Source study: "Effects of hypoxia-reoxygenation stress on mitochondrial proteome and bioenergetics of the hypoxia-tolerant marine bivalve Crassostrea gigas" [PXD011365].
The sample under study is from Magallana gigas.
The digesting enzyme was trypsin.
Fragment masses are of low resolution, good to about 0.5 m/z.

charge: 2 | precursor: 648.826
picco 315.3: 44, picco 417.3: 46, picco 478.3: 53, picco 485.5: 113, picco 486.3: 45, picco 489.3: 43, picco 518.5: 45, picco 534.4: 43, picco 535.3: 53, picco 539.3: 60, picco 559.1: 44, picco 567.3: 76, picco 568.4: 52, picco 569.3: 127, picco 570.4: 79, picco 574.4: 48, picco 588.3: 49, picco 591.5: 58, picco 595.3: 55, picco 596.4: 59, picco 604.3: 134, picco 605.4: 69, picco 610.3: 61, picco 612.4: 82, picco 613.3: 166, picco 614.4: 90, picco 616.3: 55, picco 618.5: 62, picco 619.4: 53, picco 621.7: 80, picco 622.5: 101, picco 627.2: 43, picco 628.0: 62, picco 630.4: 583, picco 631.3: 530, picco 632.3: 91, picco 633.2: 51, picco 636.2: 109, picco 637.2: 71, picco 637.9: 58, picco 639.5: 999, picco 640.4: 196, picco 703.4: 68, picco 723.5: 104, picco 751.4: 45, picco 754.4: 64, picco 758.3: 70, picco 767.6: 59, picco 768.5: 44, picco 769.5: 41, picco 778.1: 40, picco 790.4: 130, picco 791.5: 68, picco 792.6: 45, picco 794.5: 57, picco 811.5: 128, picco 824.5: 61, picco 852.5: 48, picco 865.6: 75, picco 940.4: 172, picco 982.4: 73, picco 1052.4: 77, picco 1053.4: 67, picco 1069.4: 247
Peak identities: 315.3 y3 | 478.3 y4 | 754.4 y6 | 811.5 y7 | 940.4 y8 | 1069.4 y9 | 982.4 b8 | 1052.4 y9-NH3 | 639.5 p-H2O 2+
Best candidate: NLEEGYLYAPK
Confidence: high
Observed mass: 1295.637 Da
Order not fixed by the main ion series: N1-L2, Y6-L7, A9-K11